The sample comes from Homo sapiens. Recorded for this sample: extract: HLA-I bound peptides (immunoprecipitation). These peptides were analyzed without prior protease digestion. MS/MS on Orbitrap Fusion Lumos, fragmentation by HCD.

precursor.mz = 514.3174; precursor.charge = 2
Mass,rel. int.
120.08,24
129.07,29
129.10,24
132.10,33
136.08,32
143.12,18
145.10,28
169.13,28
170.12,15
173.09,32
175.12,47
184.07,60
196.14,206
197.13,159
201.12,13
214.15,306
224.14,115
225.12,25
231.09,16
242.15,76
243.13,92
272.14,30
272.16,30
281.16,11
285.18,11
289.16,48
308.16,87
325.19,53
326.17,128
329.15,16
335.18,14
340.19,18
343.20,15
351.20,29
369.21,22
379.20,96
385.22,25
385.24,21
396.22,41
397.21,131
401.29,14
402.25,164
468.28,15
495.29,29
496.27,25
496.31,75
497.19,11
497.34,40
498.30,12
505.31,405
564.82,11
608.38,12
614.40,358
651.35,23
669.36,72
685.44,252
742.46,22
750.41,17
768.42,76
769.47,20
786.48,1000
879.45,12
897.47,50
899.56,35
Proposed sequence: QITAVILNR
Confidence in the match: 50%
Other contenders: QITAVIINR (50%)
These differ only by I and L, which have the same mass.
Observed mass: 1026.620 Da
What each peak is for the first candidate: 145.10 internal TA-CO, 173.09 internal TA, 175.12 y1, 214.15 a2, 224.14 b2-H2O, 225.12 b2-NH3, 242.15 b2, 272.14 y2-NH3, 272.16 internal TAV, 289.16 y2, 325.19 b3-H2O, 326.17 b3-NH3, 343.20 b3, 385.22 y3-NH3, 385.24 internal ITAV, 396.22 b4-H2O, 397.21 b4-NH3, 402.25 y3, 495.29 b5-H2O, 496.27 b5-NH3, 498.30 y4-NH3, 505.31 precursor-H2O^2+, 608.38 b6-H2O, 614.40 y5, 685.44 y6, 786.48 y7, 899.56 y8